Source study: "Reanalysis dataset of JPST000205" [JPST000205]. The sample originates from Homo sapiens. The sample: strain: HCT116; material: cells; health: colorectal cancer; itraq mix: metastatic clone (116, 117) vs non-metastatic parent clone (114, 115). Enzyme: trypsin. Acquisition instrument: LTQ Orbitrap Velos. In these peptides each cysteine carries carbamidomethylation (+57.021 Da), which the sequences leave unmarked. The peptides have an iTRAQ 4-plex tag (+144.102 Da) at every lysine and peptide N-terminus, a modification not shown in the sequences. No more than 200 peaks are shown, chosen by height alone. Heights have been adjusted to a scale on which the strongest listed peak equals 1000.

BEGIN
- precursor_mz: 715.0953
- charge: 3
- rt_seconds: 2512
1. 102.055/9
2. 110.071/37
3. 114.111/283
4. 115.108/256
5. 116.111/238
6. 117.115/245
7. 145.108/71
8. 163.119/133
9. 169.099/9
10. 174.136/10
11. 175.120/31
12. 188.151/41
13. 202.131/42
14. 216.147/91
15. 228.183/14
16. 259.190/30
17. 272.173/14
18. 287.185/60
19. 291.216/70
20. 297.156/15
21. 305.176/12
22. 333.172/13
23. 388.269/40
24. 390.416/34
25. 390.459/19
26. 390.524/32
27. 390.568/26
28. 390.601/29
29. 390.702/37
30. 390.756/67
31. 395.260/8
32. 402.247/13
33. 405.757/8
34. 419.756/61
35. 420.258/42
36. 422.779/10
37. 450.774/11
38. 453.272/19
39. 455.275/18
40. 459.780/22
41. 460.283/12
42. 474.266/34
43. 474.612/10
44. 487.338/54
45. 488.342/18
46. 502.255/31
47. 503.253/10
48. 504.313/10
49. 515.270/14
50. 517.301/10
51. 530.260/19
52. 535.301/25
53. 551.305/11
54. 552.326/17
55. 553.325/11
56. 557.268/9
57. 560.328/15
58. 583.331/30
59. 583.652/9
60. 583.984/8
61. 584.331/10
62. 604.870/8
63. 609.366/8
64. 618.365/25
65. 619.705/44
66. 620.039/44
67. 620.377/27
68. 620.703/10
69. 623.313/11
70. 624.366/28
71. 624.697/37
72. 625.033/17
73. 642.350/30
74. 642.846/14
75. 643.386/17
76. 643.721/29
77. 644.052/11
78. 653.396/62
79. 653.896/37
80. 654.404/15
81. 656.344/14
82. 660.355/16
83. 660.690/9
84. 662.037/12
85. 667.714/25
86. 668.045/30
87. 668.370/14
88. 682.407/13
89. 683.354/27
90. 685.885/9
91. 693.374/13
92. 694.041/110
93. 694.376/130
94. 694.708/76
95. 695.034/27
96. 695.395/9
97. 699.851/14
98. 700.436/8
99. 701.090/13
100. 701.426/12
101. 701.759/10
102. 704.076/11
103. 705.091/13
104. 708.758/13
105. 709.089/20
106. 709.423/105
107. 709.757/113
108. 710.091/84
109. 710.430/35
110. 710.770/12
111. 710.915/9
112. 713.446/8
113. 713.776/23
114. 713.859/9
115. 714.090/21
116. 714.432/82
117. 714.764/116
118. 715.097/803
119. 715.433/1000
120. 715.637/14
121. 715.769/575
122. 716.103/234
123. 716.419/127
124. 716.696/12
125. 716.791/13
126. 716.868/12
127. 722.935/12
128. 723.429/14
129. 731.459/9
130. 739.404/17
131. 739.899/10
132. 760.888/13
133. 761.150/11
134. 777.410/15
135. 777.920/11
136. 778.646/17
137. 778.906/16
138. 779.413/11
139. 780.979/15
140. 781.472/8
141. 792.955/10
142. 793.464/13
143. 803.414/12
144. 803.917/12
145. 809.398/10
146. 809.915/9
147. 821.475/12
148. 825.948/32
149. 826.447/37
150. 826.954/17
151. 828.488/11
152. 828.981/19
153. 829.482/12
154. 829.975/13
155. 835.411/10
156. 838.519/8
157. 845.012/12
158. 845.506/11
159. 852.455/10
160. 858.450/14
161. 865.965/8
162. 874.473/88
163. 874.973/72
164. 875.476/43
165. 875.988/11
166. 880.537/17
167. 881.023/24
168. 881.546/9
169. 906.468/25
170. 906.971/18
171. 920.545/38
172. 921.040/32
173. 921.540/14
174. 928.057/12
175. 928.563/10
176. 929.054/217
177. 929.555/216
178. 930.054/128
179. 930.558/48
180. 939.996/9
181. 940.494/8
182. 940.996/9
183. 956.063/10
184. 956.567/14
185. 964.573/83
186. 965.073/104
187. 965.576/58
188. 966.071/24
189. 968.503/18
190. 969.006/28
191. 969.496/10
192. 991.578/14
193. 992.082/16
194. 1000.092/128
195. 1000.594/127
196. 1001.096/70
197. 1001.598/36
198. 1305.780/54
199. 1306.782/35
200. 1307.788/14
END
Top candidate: AAPAQVRPPSPGNIRPVK - confident
Monoisotopic mass: 2142.2629 Da | Precursor mass error: +0.5 ppm | Explained intensity: 65% | Species: Homo sapiens
Peak identities: 114.111 reporter ion, 115.108 reporter ion, 116.111 reporter ion, 117.115 reporter ion, 145.108 intact tag, 188.151 a1+, 216.147 b1+, 259.190 a2+, 287.185 b2+, 291.216 y1+, 297.156 int(PAQ), 419.756 b7++, 420.258 b7++ isotope, 455.275 b4+, 487.338 y3+, 488.342 y3+ isotope, 504.313 y8-NH3++, 552.326 int(PAQVR), 553.325 int(PAQVR) isotope, 560.328 b10++, 583.331 b5+, 584.331 b5+ isotope, 604.870 y10++, 619.705 y16+++, 620.039 y16+++ isotope, 620.377 y16+++ 2nd isotope, 620.703 y16+++ 3rd isotope, 643.386 y17+++, 643.721 y17+++ isotope, 644.052 y17+++ 2nd isotope, 653.396 y11++, 653.896 y11++ isotope, 654.404 a6+, 682.407 b6+, 709.089 parent-H2O+++, 709.423 parent-NH3+++, 709.757 parent-NH3+++ isotope, 710.091 parent-NH3+++ 2nd isotope, 710.430 parent-NH3+++ 3rd isotope, 715.097 parent+++, 715.433 parent+++ isotope, 715.769 parent+++ 2nd isotope, 716.103 parent+++ 3rd isotope, 722.935 y12-NH3++, 723.429 y12-NH3++ isotope, 780.979 y13++, 781.472 y13++ isotope, 821.475 b7-NH3+, 828.981 b15++, 829.482 b15++ isotope, 829.975 b15++ 2nd isotope, 845.012 y14++, 845.506 y14++ isotope, 920.545 y16-NH3++, 921.040 y16-NH3++ isotope, 921.540 y16-NH3++ 2nd isotope, 929.054 y16++, 929.555 y16++ isotope, 930.054 y16++ 2nd isotope, 930.558 y16++ 3rd isotope, 956.063 y17-NH3++, 956.567 y17-NH3++ isotope, 964.573 y17++, 965.073 y17++ isotope, 965.576 y17++ 2nd isotope, 966.071 y17++ 3rd isotope, 1305.780 y11+, 1306.782 y11+ isotope, 1307.788 y11+ 2nd isotope